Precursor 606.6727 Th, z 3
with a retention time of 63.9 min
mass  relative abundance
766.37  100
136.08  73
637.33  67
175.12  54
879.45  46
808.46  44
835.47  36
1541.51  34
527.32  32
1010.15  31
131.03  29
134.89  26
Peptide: GKEIVTPTIIEEVSFR
ID confidence: fairly confident
Formula: C82H136N20O26
Monoisotopic mass: 1816.9935 Da
Precursor error: +1.5 ppm
Bonds covered: 5 of 15
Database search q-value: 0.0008
Neutral mass: 1816.996 Da
Order not shown by the fragments: G1-V5, T6-I9, E12-F15
Fragment assignments: 175.12 -> y1, 527.32 -> b5, 637.33 -> y5, 766.37 -> y6, 808.46 -> b8-18, 879.45 -> y7

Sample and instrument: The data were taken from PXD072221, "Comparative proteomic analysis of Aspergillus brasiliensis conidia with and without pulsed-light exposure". In terms of species, the sample is from Aspergillus brasiliensis CBS 101740. Conditions of this sample: strain: CBS 101740; material: conidia; treatment: pulsed light; dose: 1.24 J/cm2. Digestion: trypsin. The mass spectrometer was Q Exactive HF.